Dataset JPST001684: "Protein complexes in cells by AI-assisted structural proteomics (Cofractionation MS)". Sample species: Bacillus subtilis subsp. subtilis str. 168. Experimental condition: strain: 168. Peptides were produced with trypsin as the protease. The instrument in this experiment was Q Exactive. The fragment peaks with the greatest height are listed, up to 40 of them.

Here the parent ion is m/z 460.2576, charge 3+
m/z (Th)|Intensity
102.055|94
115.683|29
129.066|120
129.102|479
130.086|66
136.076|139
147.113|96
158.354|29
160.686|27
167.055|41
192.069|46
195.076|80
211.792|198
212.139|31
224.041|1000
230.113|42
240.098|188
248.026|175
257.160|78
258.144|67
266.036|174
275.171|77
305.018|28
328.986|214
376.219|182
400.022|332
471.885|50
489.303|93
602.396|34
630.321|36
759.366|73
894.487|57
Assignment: EQVKYELLTQK [99%]
Mods: none; Molecular formula: C62H103N15O20; Precursor error: +0.4 ppm; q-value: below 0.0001
Matched peaks:
| m/z | ion |
|---|---|
| 102.06 | a(1) |
| 129.10 | y(1)-H2O |
| 130.09 | y(1)-NH3 |
| 136.08 | imm. Y |
| 147.11 | y(1) |
| 230.11 | a(2) |
| 240.10 | b(2)-H2O |
| 257.16 | y(2)-H2O |
| 258.14 | y(2)-NH3 |
| 275.17 | y(2) |
| 376.22 | y(3) |
| 489.30 | y(4) |
| 630.32 | b(5)-H2O |
| 759.37 | b(6)-H2O |
| 894.49 | y(7) |